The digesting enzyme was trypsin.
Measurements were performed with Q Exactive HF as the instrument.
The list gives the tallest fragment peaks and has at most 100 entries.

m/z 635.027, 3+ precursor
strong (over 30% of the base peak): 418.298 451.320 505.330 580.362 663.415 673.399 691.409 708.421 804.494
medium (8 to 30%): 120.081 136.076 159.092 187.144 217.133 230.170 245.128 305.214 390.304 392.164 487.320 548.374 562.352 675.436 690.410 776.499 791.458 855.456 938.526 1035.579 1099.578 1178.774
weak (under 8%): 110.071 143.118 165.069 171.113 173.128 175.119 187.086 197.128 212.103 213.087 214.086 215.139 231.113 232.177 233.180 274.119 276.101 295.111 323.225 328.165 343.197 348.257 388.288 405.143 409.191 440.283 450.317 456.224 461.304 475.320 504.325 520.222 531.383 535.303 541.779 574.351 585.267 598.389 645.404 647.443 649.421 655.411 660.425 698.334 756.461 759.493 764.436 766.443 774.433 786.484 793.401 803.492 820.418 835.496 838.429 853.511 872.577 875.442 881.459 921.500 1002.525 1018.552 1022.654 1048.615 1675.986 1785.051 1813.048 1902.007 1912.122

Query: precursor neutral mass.
Taking the proton mass 1.00728 off the m/z and then multiplying by 3 gives 1902.059 Da.

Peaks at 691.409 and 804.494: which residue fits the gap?
The interval measures 113.085 and matches leucine or isoleucine (L/I), residue mass 113.084.

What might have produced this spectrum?
[TMTpro]-ISWIPFM[Oxidation]QEK[TMTpro]
Confidence: almost certain
Other contenders: -

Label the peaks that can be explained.
immonium F = 120.081, immonium W = 159.092, internal PF-CO = 217.133, internal PF = 245.128, internal SW = 274.119, internal M[Oxidation]Q = 276.101, internal FM[Oxidation] = 295.111, cleaved tag = 305.214, a1 = 390.304, internal PFM[Oxidation] = 392.164, internal M[Oxidation]QE = 405.143, b1 = 418.298, y1 = 451.320, b2-H2O = 487.320, b2 = 505.330, internal PFM[Oxidation]Q = 520.222, y6-NH3²⁺ = 541.779, y2-H2O = 562.352, y2 = 580.362, a3 = 663.415, b3-H2O = 673.399, y3-H2O = 690.410, b3 = 691.409, y3 = 708.421, a4 = 776.499, b4-H2O = 786.484, y4-CH4SO = 791.458, b4 = 804.494, y4-NH3 = 838.429, y4 = 855.456, y5-CH4SO = 938.526, y5 = 1002.525, y6-CH4SO = 1035.579, b6 = 1048.615, y6 = 1099.578

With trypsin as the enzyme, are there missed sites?
There are none.

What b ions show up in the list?
b1, b2, b3, b4 and b6.